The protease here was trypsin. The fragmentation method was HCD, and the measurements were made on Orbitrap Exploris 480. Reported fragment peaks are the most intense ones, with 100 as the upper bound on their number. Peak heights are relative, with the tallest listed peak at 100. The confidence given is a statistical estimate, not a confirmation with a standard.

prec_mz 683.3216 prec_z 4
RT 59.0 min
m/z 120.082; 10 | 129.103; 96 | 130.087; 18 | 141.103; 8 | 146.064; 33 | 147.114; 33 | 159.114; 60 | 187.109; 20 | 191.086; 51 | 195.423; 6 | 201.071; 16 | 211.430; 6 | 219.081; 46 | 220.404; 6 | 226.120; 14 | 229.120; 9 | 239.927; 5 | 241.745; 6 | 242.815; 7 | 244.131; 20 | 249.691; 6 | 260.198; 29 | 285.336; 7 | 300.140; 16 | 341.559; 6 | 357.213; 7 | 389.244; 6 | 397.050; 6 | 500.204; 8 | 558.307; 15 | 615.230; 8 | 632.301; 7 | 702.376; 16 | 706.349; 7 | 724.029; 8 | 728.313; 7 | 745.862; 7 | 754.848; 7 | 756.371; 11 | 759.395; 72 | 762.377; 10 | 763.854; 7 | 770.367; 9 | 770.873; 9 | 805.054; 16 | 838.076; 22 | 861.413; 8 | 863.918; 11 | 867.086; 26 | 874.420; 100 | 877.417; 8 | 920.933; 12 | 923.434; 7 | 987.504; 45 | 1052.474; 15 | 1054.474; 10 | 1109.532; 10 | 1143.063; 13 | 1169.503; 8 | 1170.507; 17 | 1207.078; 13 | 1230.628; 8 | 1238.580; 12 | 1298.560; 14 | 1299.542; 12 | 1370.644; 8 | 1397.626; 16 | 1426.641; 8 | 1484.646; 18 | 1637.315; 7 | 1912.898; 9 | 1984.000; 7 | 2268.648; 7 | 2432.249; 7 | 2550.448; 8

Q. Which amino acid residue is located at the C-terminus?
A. Residue: lysine (K).

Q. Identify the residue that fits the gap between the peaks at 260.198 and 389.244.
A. The spacing of 129.046 matches glutamate (E), whose residue mass is 129.043.

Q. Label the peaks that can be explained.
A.
y(1) +K 147.114
y(2) +I 260.198
y(3) +E 389.244
y(6) +PSE 702.376
y(7) +G 759.395
y(8) +D 874.420
y(9) +I 987.504
y(10)^2 +K 558.307
y(11) +D 1230.628
y(13)^2 +EM 745.862
y(20)^2 1207.078
y(20)^3 805.054
y(21)^3 +V 838.076
y(22)^3 +S 867.086
b(2) +MS 219.081
y(1)-H2O 129.103
y(1)-NH3 130.087
b(2)-H2O 201.071
b(3)-H2O 300.140
b(18)-H2O^2 1054.474
a(2) 191.086
int SV-CO 159.114
int SV 187.109
int VE 229.120
int DK 244.131
immonium F 120.082

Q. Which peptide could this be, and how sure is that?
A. MSVEDFDRLFEMDKIDGPSEEIK (prob. 99%)